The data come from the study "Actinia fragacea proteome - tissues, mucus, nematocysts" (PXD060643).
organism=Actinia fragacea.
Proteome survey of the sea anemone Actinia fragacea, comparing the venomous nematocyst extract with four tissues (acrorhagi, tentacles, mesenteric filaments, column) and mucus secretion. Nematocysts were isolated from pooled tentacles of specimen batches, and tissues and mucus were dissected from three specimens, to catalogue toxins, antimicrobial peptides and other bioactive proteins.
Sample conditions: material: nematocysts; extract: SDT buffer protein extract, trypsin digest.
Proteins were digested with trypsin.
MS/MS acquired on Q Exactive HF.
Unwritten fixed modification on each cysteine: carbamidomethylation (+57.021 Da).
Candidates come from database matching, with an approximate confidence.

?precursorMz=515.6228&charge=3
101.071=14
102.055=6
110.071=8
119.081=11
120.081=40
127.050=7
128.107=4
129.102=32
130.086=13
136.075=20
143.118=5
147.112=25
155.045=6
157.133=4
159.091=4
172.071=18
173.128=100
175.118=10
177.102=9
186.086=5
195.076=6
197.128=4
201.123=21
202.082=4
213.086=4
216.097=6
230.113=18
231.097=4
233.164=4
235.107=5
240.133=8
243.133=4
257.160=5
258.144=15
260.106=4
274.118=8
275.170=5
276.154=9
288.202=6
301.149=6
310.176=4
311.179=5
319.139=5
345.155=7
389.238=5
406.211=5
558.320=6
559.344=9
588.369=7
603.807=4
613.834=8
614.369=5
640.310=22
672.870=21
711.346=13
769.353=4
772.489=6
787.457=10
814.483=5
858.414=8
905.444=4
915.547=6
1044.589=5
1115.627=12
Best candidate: TVTQAEKLDGLLEK - very strong, 99%
Molecular formula: C67H117N17O24; Share of listed intensity explained: 48%; Bonds covered: 9 of 13
Fragment assignments: 147.11 y1; 276.15 y2; 389.24 y3; 559.34 y5; 787.46 y7; 915.55 y8; 1044.59 y9; 1115.63 y10; 558.32 y10++; 672.87 y12++; 201.12 b2; 129.10 y1-H2O; 130.09 y1-NH3; 258.14 y2-H2O; 613.83 y11-NH3++; 173.13 a2; 301.15 int. TQA; 101.07 Imm-Q; 102.06 Imm-E
Another precursor seems to contribute: GNFASFMQK/2 at m/z 515.25, with 172.07 b2; 275.17 y2; 319.14 b3; 406.21 y3; 640.31 y5; 711.35 y6; 858.41 y7